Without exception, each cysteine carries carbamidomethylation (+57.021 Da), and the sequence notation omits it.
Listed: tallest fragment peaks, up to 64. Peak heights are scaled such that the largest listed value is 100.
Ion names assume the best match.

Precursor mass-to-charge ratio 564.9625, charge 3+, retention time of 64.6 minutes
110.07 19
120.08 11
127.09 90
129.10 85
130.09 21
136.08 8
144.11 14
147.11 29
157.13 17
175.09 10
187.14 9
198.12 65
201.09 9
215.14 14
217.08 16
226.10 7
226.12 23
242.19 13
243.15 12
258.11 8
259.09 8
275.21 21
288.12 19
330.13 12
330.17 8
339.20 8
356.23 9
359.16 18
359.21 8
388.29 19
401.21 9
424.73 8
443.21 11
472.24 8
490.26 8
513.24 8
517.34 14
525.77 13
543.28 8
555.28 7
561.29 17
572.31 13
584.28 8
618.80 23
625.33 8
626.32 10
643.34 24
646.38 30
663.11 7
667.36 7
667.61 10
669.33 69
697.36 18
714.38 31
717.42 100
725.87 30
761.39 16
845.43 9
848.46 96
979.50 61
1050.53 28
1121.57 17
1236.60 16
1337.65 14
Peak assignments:
m/z 147.11: y1 +K
m/z 275.21: y2 +K
m/z 388.29: y3 +L
m/z 517.34: y4 +E
m/z 646.38: y5 +E
m/z 717.42: y6 +A
m/z 359.21: y6^2
m/z 848.46: y7 +M
m/z 424.73: y7^2
m/z 979.50: y8 +M
m/z 490.26: y8^2
m/z 1050.53: y9 +A
m/z 525.77: y9^2
m/z 1121.57: y10 +A
m/z 561.29: y10^2
m/z 1236.60: y11 +D
m/z 618.80: y11^2
m/z 1337.65: y12 +T
m/z 669.33: y12^2
m/z 725.87: y13^2 +I
m/z 761.39: y14^2 +A
m/z 243.15: b2 +[Carbamyl]-KA
m/z 356.23: b3 +I
m/z 572.31: b5 +TD
m/z 643.34: b6 +A
m/z 714.38: b7 +A
m/z 845.43: b8 +M
m/z 129.10: y1-H2O
m/z 130.09: y1-NH3
m/z 226.12: b2-NH3
m/z 339.20: b3-NH3
m/z 555.28: b5-NH3
m/z 625.33: b6-H2O
m/z 626.32: b6-NH3
m/z 697.36: b7-NH3
m/z 144.11: a1
m/z 201.09: internal AE
m/z 217.08: internal TD
m/z 242.19: internal LK
m/z 258.11: internal DAA
m/z 259.09: internal EE
m/z 288.12: internal TDA
m/z 330.13: internal AEE
m/z 359.16: internal TDAA
m/z 401.21: internal AITD
m/z 443.21: internal AEEL
Leading candidate: [Carbamyl]-KAITDAAMMAEELKK (0.90)
Chemical formula: C71H125N19O24S2
Theoretical neutral mass: 1691.8586 Da
Intensity explained: 77%
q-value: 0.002
Neutral mass: 1691.866 Da

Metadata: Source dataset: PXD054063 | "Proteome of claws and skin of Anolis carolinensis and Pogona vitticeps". Organisms in this study: Anolis carolinensis and Pogona vitticeps. Experimental condition: material: back skin. Proteins were proteolysed with trypsin. Fragmentation was carried out by HCD, with Orbitrap Exploris 480 as the instrument.